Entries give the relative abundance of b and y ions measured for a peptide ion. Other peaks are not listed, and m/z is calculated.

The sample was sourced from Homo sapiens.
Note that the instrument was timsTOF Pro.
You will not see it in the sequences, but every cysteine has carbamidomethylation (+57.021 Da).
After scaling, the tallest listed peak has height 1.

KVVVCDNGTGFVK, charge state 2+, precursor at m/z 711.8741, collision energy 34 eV
228.171 = 0.496 b2
246.181 = 0.208 y2
327.239 = 0.456 b3
393.250 = 0.208 y3
426.307 = 0.456 b4
450.271 = 0.520 y4
551.319 = 0.416 y5
586.338 = 0.192 b5
608.340 = 0.392 y6
701.365 = 0.480 b6
722.383 = 0.680 y7
837.410 = 0.488 y8
872.429 = 0.368 b8
973.477 = 0.400 b9
997.441 = 0.568 y9
1030.499 = 0.144 b10
1096.509 = 0.760 y10
1177.567 = 0.488 b11
1195.578 = 1.000 y11
1276.635 = 0.272 b12
1294.646 = 0.248 y12

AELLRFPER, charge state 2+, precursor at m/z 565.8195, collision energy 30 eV
314.171 = 0.221 b3
401.214 = 0.284 y3
548.283 = 1.000 y4
583.356 = 0.158 b5
704.384 = 0.200 y5
730.425 = 0.326 b6
956.520 = 0.105 b8

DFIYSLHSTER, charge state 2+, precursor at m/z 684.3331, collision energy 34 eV
263.103 = 0.602 b2
376.187 = 0.359 b3
492.241 = 0.297 y4
539.250 = 1.000 b4
626.282 = 0.258 b5
629.300 = 0.906 y5
742.384 = 0.961 y6
829.416 = 0.523 y7
876.425 = 0.164 b7
992.480 = 0.680 y8
1105.564 = 0.180 y9

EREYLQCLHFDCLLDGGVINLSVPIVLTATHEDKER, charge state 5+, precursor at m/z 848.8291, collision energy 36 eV
407.196 = 0.463 y6^2
432.257 = 0.306 y3
490.219 = 0.380 b7^2
543.762 = 0.676 y9^2
546.761 = 0.222 b8^2
547.283 = 0.194 y4
649.839 = 0.750 y11^2
676.326 = 0.722 y5
746.338 = 0.481 b11^2
754.907 = 0.407 y13^2
804.441 = 0.444 y14^2
813.385 = 0.435 y6
826.353 = 0.676 b12^2
847.957 = 1.000 y15^2
882.895 = 0.222 b13^2
904.499 = 0.176 y16^2
939.437 = 0.222 b14^2
961.521 = 0.852 y17^2
985.470 = 0.306 y8
996.951 = 0.481 b15^2
1018.063 = 0.731 y18^2
1025.462 = 0.370 b16^2
1053.972 = 0.824 b17^2
1086.517 = 0.287 y9
1092.514 = 0.481 b8
1103.506 = 0.333 b18^2
1160.048 = 0.333 b19^2
1182.132 = 0.083 y22^2
1199.601 = 0.185 y10
1217.070 = 0.324 b20^2
1298.670 = 0.324 y11
1317.128 = 0.574 b22^2
1411.754 = 0.269 y12
1508.807 = 0.093 y13

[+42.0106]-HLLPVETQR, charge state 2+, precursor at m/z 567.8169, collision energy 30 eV
293.161 = 0.573 b2
404.225 = 1.000 y3
503.298 = 0.641 b4
533.268 = 0.596 y4
602.366 = 0.461 b5
632.336 = 0.562 y5
731.409 = 0.214 b6

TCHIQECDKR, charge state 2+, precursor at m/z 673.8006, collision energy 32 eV
303.214 = 1.000 y2
399.145 = 0.253 b3
512.229 = 0.326 b4
578.271 = 0.205 y4
640.287 = 0.216 b5
707.314 = 0.226 y5
769.330 = 0.179 b6
835.373 = 0.253 y6
948.457 = 0.347 y7
1044.387 = 0.284 b8
1085.516 = 0.432 y8

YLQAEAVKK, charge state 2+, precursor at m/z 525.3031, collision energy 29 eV
275.208 = 0.908 y2
277.155 = 0.769 b2
405.213 = 0.708 b3
445.313 = 0.338 y4
574.356 = 1.000 y5
605.293 = 0.692 b5
645.393 = 0.800 y6
773.452 = 0.400 y7
886.536 = 0.554 y8

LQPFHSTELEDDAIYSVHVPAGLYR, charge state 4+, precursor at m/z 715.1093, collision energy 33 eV
242.150 = 0.544 b2
456.756 = 0.324 y8^2
549.806 = 0.307 y10^2
631.338 = 0.447 y11^2
676.378 = 1.000 y6
687.880 = 0.193 y12^2
775.446 = 0.658 y7
780.912 = 0.167 y14^2
880.412 = 0.719 b15^2
912.505 = 0.096 y8
923.928 = 0.175 b16^2
940.452 = 0.175 b8
959.489 = 0.368 y17^2
1011.573 = 0.412 y9
1053.536 = 0.421 b9
1074.534 = 0.184 y19^2
1091.526 = 0.202 b19^2
1098.605 = 0.430 y10
1186.579 = 0.184 y21^2
1560.817 = 0.211 y14

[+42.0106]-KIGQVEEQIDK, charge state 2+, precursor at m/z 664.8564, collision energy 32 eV
262.140 = 0.771 y2
375.224 = 0.663 y3
469.277 = 0.398 b4
632.325 = 1.000 y5
761.368 = 0.349 y6
826.430 = 0.494 b7
954.489 = 0.650 b8
1045.516 = 0.530 y9
1067.573 = 0.542 b9
1182.600 = 0.241 b10

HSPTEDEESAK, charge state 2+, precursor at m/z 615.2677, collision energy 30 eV
305.182 = 0.400 y3
552.241 = 0.418 b5
563.267 = 1.000 y5
796.311 = 0.873 b7
925.353 = 0.327 b8
1005.437 = 0.527 y9
1083.422 = 0.418 b10
1092.469 = 0.436 y10